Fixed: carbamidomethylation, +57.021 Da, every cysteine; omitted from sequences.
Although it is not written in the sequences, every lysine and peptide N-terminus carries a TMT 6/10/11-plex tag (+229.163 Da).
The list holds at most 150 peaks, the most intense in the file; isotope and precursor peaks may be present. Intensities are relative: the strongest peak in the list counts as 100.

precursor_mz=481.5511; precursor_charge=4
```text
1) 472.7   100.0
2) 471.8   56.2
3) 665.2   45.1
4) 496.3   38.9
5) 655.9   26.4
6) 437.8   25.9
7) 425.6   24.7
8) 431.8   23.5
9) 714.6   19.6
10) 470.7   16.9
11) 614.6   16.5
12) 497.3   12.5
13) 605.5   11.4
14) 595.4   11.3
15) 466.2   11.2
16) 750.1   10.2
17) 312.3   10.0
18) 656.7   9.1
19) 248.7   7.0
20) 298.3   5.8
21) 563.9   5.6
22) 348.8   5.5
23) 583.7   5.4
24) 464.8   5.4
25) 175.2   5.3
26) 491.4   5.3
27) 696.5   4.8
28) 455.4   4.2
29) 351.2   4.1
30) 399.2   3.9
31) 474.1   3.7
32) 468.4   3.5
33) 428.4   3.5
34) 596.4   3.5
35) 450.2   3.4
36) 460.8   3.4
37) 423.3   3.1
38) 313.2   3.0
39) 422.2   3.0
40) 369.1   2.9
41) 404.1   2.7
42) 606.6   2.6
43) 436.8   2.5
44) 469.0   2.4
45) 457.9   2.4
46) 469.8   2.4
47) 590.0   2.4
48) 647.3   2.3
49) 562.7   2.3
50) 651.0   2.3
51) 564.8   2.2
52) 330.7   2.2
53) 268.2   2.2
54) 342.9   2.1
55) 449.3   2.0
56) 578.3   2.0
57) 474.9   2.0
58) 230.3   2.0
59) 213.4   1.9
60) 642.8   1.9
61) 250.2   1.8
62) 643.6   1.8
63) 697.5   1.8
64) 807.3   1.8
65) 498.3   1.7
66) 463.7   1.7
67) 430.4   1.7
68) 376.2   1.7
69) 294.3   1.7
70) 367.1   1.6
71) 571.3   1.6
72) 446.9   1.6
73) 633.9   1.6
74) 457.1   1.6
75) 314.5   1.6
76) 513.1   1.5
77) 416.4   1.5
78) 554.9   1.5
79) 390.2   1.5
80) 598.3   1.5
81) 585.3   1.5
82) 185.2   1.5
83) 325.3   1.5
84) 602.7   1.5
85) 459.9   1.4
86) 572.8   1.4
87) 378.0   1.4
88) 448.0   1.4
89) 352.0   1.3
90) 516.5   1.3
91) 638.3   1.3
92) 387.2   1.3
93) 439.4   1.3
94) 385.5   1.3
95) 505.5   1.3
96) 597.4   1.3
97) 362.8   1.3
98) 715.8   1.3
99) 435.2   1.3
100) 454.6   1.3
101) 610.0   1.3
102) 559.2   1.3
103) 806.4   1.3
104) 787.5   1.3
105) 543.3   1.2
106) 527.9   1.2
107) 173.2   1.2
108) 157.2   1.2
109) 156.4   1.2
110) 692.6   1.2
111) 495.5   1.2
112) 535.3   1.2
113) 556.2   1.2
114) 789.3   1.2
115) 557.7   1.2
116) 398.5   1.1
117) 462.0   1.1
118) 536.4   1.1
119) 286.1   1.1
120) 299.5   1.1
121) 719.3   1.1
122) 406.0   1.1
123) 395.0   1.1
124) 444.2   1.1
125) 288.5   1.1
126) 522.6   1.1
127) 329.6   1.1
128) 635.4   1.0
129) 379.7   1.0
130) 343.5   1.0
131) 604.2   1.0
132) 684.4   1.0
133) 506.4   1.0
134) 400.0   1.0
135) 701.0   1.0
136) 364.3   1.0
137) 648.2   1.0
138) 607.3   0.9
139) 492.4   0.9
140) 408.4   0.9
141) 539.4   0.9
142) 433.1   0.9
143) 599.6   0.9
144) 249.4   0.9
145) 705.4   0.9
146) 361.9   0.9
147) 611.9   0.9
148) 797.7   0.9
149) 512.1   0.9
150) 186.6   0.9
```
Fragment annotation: 175.2 [y1 +R], 312.3 [y2 +H], 496.3 [y4 +AL], 595.4 [y5 +V], 696.5 [y6 +T], 348.8 [y6++], 491.4 [y9++ +PST], 471.8 [b4++], 563.9 [b6++ +PS], 614.6 [b7++ +T], 665.2 [b8++ +T], 714.6 [b9++ +V], 750.1 [b10++ +A], 605.5 [b7-H2O++], 655.9 [b8-H2O++], 497.3 [y4 iso1], 596.4 [y5 iso1], 697.5 [y6 iso1]
Putative peptide: ELLKPSTTVALHR - confident
Mods: only the fixed ones; Mass error: +1.8 ppm; Matched intensity: 40%; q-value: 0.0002; From protein: 26S proteasome regulatory subunit 6B (PAPYR_3139, A0ABQ8UPX1); Position in protein: 2021-2033; Protein's organism: Paratrimastix pyriformis; Order not fixed by the main ion series: E1-K4, P5-S6

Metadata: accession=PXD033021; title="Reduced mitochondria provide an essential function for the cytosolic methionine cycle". Sample species: Paratrimastix pyriformis. Experimental condition: material: cells; tmt channels: differential centrifugation subcellular fractions (LOPIT). Proteins were digested with trypsin. Spectra were recorded on Orbitrap Fusion using CID fragmentation. MS2 resolution: low (0.5 m/z tolerance).